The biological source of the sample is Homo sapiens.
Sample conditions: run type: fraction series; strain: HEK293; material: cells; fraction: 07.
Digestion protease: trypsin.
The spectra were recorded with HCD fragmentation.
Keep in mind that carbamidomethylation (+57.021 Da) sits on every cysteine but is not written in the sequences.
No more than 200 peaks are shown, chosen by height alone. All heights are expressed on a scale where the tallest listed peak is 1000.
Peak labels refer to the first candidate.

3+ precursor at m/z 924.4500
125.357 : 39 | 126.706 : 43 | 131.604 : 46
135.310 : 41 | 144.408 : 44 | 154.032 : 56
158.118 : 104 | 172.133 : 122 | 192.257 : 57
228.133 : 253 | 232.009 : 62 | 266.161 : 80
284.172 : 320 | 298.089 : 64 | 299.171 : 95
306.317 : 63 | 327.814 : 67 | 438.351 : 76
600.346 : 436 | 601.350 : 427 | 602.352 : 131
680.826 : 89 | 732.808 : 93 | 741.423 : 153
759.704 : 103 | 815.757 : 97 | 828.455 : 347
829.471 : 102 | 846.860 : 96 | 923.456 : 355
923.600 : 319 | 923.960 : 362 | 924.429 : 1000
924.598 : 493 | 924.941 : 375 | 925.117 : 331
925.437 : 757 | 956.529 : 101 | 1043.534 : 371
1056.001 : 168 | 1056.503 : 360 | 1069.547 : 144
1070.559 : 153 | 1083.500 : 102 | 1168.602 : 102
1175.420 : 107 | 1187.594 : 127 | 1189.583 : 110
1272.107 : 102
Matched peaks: b2 = 228.13 | y2-H2O = 266.16 | y2 = 284.17 | b3 = 299.17 | y7 = 741.42 | y8 = 828.46 | y9 = 956.53 | y10 = 1043.53 | y21++ = 1056.00 | y21++ 13C = 1056.50 | b10 = 1069.55 | b10 13C = 1070.56 | b11 = 1168.60 | y12 = 1187.59
Proposed peptide: LNAPQHPPVDVEDGDGSSQSSSALVHK
Conf.: highly likely
Error: +4.5 ppm
Organism: Homo sapiens
Neutral mass: 2770.328 Da